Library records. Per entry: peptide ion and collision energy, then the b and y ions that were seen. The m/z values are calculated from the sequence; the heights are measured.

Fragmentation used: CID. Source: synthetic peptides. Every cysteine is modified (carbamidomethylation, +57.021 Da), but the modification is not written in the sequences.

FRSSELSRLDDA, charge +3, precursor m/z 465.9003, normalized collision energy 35
205.082 12 y2
295.151 3 y5^2+
304.145 13 b5^2+
304.177 13 b2
320.109 5 y3
338.667 4 y6^2+
360.687 32 b6^2+
391.209 2 b3
395.209 21 y7^2+
404.203 7 b7^2+
433.193 7 y4
459.730 6 y8^2+
478.241 2 b4
482.254 34 b8^2+
503.246 1 y9^2+
538.796 20 b9^2+
546.762 1 y10^2+
589.294 7 y5
596.309 51 b10^2+
607.283 20 b5
653.823 100 b11^2+
676.326 26 y6
720.367 4 b6
789.410 5 y7
807.400 1 b7
918.453 1 y8

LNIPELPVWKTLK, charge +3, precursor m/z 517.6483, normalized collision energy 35
147.113 1 y1
181.126 1 y3^2+
228.134 100 b2
245.173 1 y4^2+
260.197 1 y2
338.213 1 y5^2+
341.218 49 b3
361.245 1 y3
436.274 8 y7^2+
438.271 1 b4
489.340 6 y4
492.816 12 y8^2+
557.337 36 y9^2+
567.314 3 b5
646.374 1 b11^2+
662.405 85 y11^2+
675.419 2 y5
680.398 2 b6
702.916 1 b12^2+
719.427 30 y12^2+
774.487 1 y6
777.451 1 b7
871.540 4 y7
876.519 1 b8
984.624 2 y8
1062.598 1 b9
1113.667 1 y9
1210.719 1 y10

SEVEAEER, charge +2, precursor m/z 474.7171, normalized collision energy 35
175.119 19 y1
217.082 54 b2
304.162 10 y2
316.150 20 b3
317.146 3 y5^2+
366.680 18 y6^2+
431.201 11 y7^2+
433.204 16 y3
445.193 18 b4
504.241 33 y4
516.230 7 b5
633.284 59 y5
645.273 7 b6
732.352 100 y6
774.315 18 b7
861.395 1 y7

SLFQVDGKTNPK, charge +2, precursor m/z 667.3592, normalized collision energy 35
201.123 3 b2
244.166 10 y2
322.690 1 y6^2+
348.192 7 b3
358.208 5 y3
380.203 1 y7^2+
429.738 2 y8^2+
438.235 1 b8^2+
459.256 11 y4
476.250 9 b4
493.767 11 y9^2+
545.780 1 b10^2+
567.301 100 y10^2+
575.319 7 b5
587.351 3 y5
594.306 1 b11^2+
623.843 7 y11^2+
644.373 31 y6
690.346 4 b6
747.367 1 b7
759.400 63 y7
858.468 52 y8
875.462 2 b8
976.510 4 b9
986.527 16 y9
1090.553 15 b10
1133.595 10 y10
1187.605 1 b11

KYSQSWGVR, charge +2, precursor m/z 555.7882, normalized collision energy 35
175.119 4 y1
259.148 1 y4^2+
274.187 4 y2
292.166 10 b2
297.648 1 b5^2+
331.209 10 y3
366.693 1 y6^2+
379.198 2 b3
419.198 1 b7^2+
491.741 3 y8^2+
507.256 1 b4
517.288 12 y4
594.288 2 b5
604.320 22 y5
732.379 15 y6
780.367 2 b6
819.411 100 y7
837.389 2 b7
936.457 9 b8
982.474 96 y8

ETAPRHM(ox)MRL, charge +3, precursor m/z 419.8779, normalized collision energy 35
132.102 1 y1
210.125 1 y3^2+
231.098 8 b2
283.643 30 y4^2+
288.203 2 y2
302.135 2 b3
352.173 4 y5^2+
399.187 16 b4
419.243 1 y3
420.195 1 b7^2+
430.223 14 y6^2+
478.749 100 y7^2+
485.715 1 b8^2+
514.268 97 y8^2+
563.766 25 b9^2+
564.792 17 y9^2+
566.279 20 y4
692.347 1 b6
703.338 1 y5

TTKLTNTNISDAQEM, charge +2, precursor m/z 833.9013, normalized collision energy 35
279.101 6 y2
331.198 3 b3
407.159 9 y3
444.282 16 b4
478.197 9 y4
494.277 1 b9^2+
545.329 18 b5
593.224 9 y5
595.307 3 b11^2+
630.825 5 b12^2+
659.372 22 b6
680.256 55 y6
694.854 21 b13^2+
732.854 13 y13^2+
759.376 86 b14^2+
760.420 25 b7
793.340 21 y7
874.463 16 b8
907.383 20 y8
987.547 100 b9
1008.430 19 y9
1074.579 28 b10
1122.473 20 y10
1189.606 30 b11
1223.521 15 y11
1260.643 29 b12
1336.605 11 y12
1388.702 43 b13
1464.700 2 y13
1517.744 1 b14
1565.748 1 y14

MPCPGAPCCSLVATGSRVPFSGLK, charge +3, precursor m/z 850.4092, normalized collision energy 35
260.197 2 y2
276.163 2 y5^2+
317.218 4 y3
374.224 1 y7^2+
389.131 100 b3
404.250 6 y4
452.274 2 y8^2+
486.184 4 b4
524.301 9 y10^2+
543.205 8 b5
551.319 4 y5
574.825 5 y11^2+
614.242 59 b6
648.372 34 y6
659.878 4 y13^2+
711.295 4 b7
716.420 7 y14^2+
747.440 13 y7
759.936 13 y15^2+
839.951 17 y16^2+
871.326 9 b8
901.894 9 b17^2+
903.541 8 y8
919.966 19 y17^2+
951.428 15 b18^2+
990.573 8 y9
999.954 3 b19^2+
1031.357 9 b9
1047.595 16 y10
1073.489 30 b20^2+
1117.005 6 b21^2+
1118.389 6 b10
1145.515 21 b22^2+
1148.642 17 y11
1202.057 11 b23^2+
1219.679 23 y12
1231.473 10 b11
1318.748 8 y13
1330.541 5 b12
1401.578 2 b13
1431.832 2 y14
1518.864 2 y15
1559.647 1 b15
1646.679 1 b16
1678.895 1 y16
1802.781 1 b17
1901.849 1 b18
1935.978 1 y18

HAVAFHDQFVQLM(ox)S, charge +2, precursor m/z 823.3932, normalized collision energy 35
253.085 4 y2
308.172 4 b3
366.169 10 y3
379.209 1 b4
453.714 1 b8^2+
494.228 12 y4
526.277 5 b5
527.249 3 b9^2+
576.783 6 b10^2+
593.296 5 y5
634.292 1 y10^2+
640.812 35 b11^2+
663.336 8 b6
697.354 68 b12^2+
719.345 3 y12^2+
740.365 8 y6
754.864 1 y13^2+
770.872 100 b13^2+
778.363 13 b7
868.423 4 y7
906.422 10 b8
983.450 2 y8
1053.490 19 b9
1120.509 5 y9
1152.558 66 b10
1267.578 3 y10
1280.617 32 b11
1338.615 5 y11
1393.701 17 b12
1437.683 4 y12
1508.720 1 y13

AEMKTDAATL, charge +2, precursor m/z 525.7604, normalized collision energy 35
201.087 12 b2
233.150 25 y2
281.139 1 b5^2+
304.187 3 y3
332.127 3 b3
360.200 1 y7^2+
374.171 1 b7^2+
375.224 2 y4
409.689 3 b8^2+
425.721 3 y8^2+
460.213 100 b9^2+
460.222 100 b4
490.242 3 y9^2+
490.251 3 y5
561.270 3 b5
591.298 3 y6
676.297 5 b6
719.393 10 y7
747.334 9 b7
818.371 53 b8
850.434 25 y8
919.419 27 b9
979.477 1 y9

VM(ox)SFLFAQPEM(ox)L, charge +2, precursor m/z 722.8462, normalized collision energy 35
247.111 1 b2
279.137 4 y2
334.143 1 b3
408.180 1 y3
481.212 2 b4
505.233 100 y4
594.296 13 b5
633.291 29 y5
704.328 27 y6
741.364 15 b6
812.401 27 b7
851.397 22 y7
940.460 97 b8
964.481 5 y8
1037.512 1 b9
1111.549 1 y9
1166.555 3 b10
1198.581 1 y10
1313.590 1 b11
1345.617 1 y11